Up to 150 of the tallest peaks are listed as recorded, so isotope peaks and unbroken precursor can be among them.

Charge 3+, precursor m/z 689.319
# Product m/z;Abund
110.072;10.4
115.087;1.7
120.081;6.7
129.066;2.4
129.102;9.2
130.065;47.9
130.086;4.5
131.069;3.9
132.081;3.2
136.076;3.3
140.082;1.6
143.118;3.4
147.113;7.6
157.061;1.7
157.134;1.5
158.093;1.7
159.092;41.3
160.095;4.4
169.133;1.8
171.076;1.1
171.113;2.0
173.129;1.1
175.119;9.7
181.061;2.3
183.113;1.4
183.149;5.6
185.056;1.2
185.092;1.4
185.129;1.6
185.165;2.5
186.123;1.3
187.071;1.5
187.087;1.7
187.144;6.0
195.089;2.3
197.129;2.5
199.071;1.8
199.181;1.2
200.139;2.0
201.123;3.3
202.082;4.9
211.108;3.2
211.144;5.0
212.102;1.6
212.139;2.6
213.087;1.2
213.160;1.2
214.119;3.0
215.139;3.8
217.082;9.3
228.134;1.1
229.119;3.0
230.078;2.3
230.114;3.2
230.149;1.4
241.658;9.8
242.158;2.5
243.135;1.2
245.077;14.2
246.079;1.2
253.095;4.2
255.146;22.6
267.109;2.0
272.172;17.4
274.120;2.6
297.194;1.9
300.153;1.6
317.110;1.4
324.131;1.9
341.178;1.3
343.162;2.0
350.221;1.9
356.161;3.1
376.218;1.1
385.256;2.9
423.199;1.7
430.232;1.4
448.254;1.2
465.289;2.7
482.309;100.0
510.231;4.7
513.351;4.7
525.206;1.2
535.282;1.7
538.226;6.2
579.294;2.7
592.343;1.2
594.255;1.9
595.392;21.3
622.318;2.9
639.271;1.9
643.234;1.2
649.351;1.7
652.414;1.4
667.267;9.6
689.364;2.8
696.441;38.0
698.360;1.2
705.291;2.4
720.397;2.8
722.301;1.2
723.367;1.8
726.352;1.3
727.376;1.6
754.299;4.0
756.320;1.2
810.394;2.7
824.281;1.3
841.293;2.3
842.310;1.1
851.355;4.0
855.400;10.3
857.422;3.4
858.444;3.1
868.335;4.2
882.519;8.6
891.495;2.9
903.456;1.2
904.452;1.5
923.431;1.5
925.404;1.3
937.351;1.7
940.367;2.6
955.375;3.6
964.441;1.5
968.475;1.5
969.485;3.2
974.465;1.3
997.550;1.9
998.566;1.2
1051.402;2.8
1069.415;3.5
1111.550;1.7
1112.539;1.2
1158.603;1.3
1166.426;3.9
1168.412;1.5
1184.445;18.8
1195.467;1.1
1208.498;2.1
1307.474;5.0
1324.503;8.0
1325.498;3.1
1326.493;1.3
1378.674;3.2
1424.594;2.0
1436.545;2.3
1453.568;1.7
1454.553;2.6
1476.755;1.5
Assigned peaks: 175.119 -> y1+ +R; 272.172 -> y2+ +P; 385.256 -> y3+ +L; 482.309 -> y4+ +P; 241.658 -> y4++; 595.392 -> y5+ +I; 696.441 -> y6+ +T; 882.519 -> y7+ +W; 997.550 -> y8+ +D; 245.077 -> b2+ +DE; 538.226 -> b5+ +VGH; 667.267 -> b6+ +E; 754.299 -> b7+ +S; 868.335 -> b8+ +N; 955.375 -> b9+ +S; 1069.415 -> b10+ +N; 1184.445 -> b11+ +D; 158.093 -> y1-NH3+; 255.146 -> y2-NH3+; 1051.402 -> b10-H2O+; 1166.426 -> b11-H2O+; 1453.568 -> b13-H2O+; 1454.553 -> b13-NH3+; 217.082 -> a2+; 510.231 -> a5+; 639.271 -> a6+; 183.149 -> internal IP-CO; 187.144 -> internal TI-CO; 195.089 -> internal GH; 197.129 -> internal TI-H2O; 201.123 -> internal EV-CO; 202.082 -> internal SN; 211.108 -> internal EV-H2O; 211.144 -> internal IP; 215.139 -> internal TI; 229.119 -> internal EV; 230.078 -> internal ND; 267.109 -> internal HE; 317.110 -> internal SND; 324.131 -> internal GHE; 423.199 -> internal EVGH; 110.072 -> imm H; 159.092 -> imm W; 160.095 -> imm W isotope; 242.158 -> y4++ isotope; 246.079 -> b2+ isotope
Candidate peptides:
#1 DEVGHESNSNDWTIPLPR - probable, 90%
PTMs: none
Molecular formula: C88H132N26O32
Theoretical neutral mass: 2064.9501 Da
Explained intensity: 60%
Cleavages seen: 14 of 17
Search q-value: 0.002
Protein match: RNA helicase (LOC118262446, A0A9R0EEX5)
Species: Spodoptera frugiperda
Order not fixed by the main ion series: D1-E2, V3-H5

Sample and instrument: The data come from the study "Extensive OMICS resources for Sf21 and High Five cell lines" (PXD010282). Species listed for the study: Spodoptera frugiperda and Trichoplusia ni. Recorded for this sample: strain: Sf21; material: cells; extract: tryptic peptides, high pH reversed-phase prefractionated; method: MaxQuant Andromeda peak list, HCD FTMS. Cleaved with trypsin. Multiply charged fragments may be listed at their singly charged m/z, since the data were charge-deconvoluted.